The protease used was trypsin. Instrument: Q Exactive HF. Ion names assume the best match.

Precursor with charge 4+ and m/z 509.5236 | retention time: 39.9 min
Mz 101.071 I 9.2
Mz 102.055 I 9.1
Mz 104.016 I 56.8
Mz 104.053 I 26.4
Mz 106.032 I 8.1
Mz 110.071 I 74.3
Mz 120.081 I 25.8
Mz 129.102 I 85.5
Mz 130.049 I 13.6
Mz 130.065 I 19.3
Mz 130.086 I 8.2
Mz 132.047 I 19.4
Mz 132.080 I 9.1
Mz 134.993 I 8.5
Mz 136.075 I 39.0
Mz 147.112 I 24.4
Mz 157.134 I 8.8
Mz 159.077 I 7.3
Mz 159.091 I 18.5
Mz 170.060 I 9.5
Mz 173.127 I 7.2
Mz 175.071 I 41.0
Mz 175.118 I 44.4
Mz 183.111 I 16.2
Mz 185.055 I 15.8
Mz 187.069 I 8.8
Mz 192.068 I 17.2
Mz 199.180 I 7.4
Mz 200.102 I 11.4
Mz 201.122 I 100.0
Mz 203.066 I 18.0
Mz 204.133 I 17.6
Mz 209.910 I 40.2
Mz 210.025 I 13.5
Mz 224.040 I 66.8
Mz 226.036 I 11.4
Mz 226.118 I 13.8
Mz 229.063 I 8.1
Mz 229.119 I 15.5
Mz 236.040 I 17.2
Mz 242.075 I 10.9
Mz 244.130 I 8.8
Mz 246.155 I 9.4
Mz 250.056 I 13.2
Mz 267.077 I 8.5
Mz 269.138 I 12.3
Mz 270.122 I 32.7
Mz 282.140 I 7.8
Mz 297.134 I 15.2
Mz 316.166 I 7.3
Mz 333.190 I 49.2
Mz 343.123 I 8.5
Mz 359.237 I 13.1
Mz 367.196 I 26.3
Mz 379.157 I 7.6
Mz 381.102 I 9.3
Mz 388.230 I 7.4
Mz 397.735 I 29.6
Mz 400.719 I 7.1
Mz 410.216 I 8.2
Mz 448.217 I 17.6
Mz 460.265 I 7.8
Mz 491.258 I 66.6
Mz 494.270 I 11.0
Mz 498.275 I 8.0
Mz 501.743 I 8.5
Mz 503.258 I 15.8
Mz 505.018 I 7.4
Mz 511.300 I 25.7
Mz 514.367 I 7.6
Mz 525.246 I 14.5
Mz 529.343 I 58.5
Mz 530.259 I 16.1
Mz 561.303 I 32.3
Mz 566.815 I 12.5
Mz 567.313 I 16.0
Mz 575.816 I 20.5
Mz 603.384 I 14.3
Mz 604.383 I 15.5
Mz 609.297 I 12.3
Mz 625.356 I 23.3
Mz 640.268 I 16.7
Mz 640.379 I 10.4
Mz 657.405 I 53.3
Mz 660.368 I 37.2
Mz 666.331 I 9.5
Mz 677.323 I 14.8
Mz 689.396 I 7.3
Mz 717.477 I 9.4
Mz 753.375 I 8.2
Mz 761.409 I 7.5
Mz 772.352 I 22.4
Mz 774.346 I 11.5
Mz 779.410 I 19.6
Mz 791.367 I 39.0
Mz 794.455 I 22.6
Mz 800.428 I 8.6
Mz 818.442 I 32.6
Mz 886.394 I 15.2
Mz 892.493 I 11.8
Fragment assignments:
imm. H	110.07
y5	529.34
y6	657.41
y1	175.12
y7^2	397.74
y10^2	511.30
y12^2	625.36
y7	794.46
y11^2	575.82
imm. W	159.09
b5-H2O	640.27
y11-NH3^2	567.31
b2-H2O	297.13
b4-H2O	525.25
y3	359.24
y11-H2O^2	566.82
y6-NH3	640.38
y2	246.16
a1	101.07
imm. E	102.06
b3-H2O	410.22
y14^3	498.28
prec-H2O^4	505.02
y13^2	689.40
Leading candidate: QWLDDKVEGAVHQGIIAR (confident, 99%)
PTMs: none
Formula: C90H143N27O27
Calculated mass: 2034.0647 Da
Precursor error: +0.3 ppm
Intensity explained: 26%
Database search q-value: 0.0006
Precursor neutral mass: 2034.065 Da
Order taken from the database: Q1-D4, G9-V11, G14-I15
Another precursor seems to contribute: DLNFYYGK, charge 2, m/z 510.25; its peaks: y1 147.11, y2 204.13, b2 229.12, y3 367.20, y4 530.26, y5 677.32, y6 791.37